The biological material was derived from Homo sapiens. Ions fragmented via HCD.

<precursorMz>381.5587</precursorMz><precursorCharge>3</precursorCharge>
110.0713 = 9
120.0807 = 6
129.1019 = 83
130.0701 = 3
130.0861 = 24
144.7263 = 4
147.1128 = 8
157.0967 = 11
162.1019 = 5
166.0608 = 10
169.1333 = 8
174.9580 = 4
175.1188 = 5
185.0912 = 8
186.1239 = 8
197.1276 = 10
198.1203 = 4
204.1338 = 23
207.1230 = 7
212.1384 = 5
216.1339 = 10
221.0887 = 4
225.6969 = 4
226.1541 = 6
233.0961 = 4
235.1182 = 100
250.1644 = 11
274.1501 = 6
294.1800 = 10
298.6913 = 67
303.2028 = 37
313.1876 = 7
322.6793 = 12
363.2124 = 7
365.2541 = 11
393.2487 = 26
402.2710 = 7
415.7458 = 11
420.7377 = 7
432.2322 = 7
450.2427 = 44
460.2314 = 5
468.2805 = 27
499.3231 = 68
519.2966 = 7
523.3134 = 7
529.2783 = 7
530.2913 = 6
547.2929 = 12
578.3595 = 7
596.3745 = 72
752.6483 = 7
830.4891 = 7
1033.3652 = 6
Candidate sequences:
- PSKPHPPVVGK: 99%
Elemental formula: C53H87N15O13
Theoretical neutral mass: 1141.6608 Da
Bond coverage: 9 of 10
From protein: Fibronectin type 3 and ankyrin repeat domains protein 1 (FANK1, Q8TC84)
Protein positions: 9-19
Taxon: Homo sapiens
Precursor neutral mass: 1141.654 Da
Residues the ladder does not order: P4-H5
Peak annotations: 110.07: imm. H | 129.10: y1-H2O | 130.09: y1-NH3 | 147.11: y1 | 157.10: b3 2+ | 169.13: int PV-CO | 185.09: b2 | 186.12: y2-H2O | 197.13: int PV | 204.13: y2 | 207.12: int PH-CO | 216.13: int SK | 226.15: int KP | 235.12: int PH | 250.16: y5 2+ | 274.15: b5 2+ | 294.18: int PPV | 298.69: y6 2+ | 303.20: y3 | 313.19: b3 | 322.68: b6 2+ | 363.21: int KPH | 393.25: int PPVV | 402.27: y4 | 415.75: y8 2+ | 420.74: b8 2+ | 450.24: int SKPH | 499.32: y5 | 523.31: y10 2+ | 529.28: b5-H2O | 547.29: b5 | 596.37: y6 | 830.49: y8